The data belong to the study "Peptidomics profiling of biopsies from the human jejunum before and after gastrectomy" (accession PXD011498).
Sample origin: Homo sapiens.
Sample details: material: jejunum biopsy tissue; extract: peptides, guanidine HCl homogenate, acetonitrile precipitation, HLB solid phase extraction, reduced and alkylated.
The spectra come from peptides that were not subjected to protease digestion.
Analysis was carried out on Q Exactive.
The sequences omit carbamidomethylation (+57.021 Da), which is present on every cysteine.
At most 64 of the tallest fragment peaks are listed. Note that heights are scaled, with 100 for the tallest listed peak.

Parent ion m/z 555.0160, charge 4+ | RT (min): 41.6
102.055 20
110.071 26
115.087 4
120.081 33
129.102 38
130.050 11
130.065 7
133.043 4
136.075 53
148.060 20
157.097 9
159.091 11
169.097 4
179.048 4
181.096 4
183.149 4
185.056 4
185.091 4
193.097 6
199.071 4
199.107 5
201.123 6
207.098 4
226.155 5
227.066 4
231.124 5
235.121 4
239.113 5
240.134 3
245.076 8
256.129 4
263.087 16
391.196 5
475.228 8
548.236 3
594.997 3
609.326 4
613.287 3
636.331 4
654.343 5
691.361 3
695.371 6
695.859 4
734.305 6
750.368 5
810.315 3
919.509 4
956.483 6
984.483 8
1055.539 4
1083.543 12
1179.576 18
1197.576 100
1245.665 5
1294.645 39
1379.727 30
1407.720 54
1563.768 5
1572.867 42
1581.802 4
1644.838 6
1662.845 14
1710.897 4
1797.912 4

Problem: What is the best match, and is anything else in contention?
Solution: HTLFHNPHVNPLPTGYEDE (0.99)

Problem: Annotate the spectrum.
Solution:
immonium E 102.06
immonium H 110.07
immonium F 120.08
y(1)-H2O 130.05
immonium Y 136.08
y(1) 148.06
internal PT-H2O 181.10
internal PT 199.11
b(2) 239.11
y(2)-H2O 245.08
internal PTG 256.13
y(2) 263.09
internal PTGYE 548.24
b(5) 636.33
b(12)-H2O^2 695.37
b(12)-NH3^2 695.86
b(6) 750.37
y(7) 810.32
a(8) 956.48
b(8) 984.48
b(9) 1083.54
b(10)-H2O 1179.58
b(10) 1197.58
b(11) 1294.65
a(12) 1379.73
b(12) 1407.72
b(15)-H2O 1644.84
b(15) 1662.85